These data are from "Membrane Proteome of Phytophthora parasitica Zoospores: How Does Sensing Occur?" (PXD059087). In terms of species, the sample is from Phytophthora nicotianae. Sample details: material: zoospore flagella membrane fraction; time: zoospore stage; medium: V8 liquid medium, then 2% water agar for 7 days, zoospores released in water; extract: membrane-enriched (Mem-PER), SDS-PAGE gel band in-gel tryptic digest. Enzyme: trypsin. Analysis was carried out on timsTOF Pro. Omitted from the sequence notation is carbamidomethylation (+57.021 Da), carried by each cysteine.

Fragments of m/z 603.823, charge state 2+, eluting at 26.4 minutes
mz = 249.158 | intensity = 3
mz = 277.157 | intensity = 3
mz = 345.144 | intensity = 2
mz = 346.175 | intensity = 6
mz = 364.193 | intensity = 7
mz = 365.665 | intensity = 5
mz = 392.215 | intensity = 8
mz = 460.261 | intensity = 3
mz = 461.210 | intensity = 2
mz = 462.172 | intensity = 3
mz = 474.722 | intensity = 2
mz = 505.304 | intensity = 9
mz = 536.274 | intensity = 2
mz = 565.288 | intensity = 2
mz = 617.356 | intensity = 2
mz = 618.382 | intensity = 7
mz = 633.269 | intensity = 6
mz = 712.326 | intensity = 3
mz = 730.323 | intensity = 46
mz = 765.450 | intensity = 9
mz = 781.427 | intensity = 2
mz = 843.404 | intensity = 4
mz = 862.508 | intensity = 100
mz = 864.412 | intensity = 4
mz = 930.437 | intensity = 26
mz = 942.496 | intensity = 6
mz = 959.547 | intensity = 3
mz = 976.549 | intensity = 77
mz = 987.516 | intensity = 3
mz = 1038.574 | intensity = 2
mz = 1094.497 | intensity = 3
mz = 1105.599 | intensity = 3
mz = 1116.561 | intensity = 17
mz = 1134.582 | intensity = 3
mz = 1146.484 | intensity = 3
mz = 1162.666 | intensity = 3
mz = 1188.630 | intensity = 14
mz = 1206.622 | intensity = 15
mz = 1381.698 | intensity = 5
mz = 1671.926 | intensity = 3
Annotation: y(4) = 392.215; y(5) +L = 505.304; y(6) +L = 618.382; y(7) +F = 765.450; y(8) +P = 862.508; y(9) +N = 976.549; y(10) +E = 1105.599; b(3) +TEN = 345.144
Top hit: TENPFLLSGTK
Confidence in the match: almost certain, 99%
Chemical formula: C54H87N13O18
Monoisotopic mass: 1205.6292 Da
Intensity explained: 51%